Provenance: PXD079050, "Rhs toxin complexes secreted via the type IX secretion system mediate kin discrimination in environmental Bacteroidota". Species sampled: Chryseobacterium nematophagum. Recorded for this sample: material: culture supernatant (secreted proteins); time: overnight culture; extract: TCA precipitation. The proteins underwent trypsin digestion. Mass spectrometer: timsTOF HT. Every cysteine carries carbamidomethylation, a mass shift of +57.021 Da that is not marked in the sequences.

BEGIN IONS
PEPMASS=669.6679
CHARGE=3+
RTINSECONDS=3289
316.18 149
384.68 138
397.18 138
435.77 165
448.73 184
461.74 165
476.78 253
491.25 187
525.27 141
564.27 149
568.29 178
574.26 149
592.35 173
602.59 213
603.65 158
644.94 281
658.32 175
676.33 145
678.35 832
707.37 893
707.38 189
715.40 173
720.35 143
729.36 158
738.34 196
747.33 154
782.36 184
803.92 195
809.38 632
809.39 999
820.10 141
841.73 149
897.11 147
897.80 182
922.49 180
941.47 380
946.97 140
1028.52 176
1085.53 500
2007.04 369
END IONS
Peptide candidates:
1. KGESYLMLGSSFDFLNAK | probable, 90%
Formula: C91H139N21O28S
Calculated monoisotopic mass: 2005.9819 Da
Precursor neutral mass: 2005.982 Da
Stretches of unproven order: K1-L6, S11-F12, F14-K18
Ions assigned: 592.35 y5 | 707.37 y6 | 941.47 y8 | 1028.52 y9 | 1085.53 y10 | 678.35 b6 | 809.39 b7 | 922.49 b8 | 461.74 b8^2 | 568.29 b11-H2O^2